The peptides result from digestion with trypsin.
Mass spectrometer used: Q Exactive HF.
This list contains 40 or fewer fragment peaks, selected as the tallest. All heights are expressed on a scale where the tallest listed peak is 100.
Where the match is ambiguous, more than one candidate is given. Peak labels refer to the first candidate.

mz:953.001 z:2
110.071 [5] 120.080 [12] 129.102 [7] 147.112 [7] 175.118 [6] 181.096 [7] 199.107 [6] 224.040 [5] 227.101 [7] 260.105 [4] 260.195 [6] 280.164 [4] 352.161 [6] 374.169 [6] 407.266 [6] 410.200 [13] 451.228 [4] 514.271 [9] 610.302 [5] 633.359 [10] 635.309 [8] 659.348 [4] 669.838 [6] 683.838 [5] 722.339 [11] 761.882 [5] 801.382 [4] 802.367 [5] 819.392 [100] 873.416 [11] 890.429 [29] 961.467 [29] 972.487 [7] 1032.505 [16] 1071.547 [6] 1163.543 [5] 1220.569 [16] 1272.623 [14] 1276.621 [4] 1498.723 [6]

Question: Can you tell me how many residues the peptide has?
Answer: Length: 17 residues.

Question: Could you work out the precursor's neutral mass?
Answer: 1903.987 Da, the result of (m/z minus 1.00728) times 2.

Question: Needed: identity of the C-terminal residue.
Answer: K, lysine.

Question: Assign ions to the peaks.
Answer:
* 147.112 = y1 +K
* 260.195 = y2 +L
* 407.266 = y3 +F
* 633.359 = y5 +PE
* 514.271 = b5
* 873.416 = b8 +PFD
* 972.487 = b9 +V
* 1071.547 = b10 +V
* 1272.623 = b12 +SN
* 1498.723 = b14 +PE
* 129.102 = y1-H2O
* 374.169 = PEF internal
* 120.080 = imm F

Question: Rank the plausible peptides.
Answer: RGSNVPFDVVSNPEFLK, 99%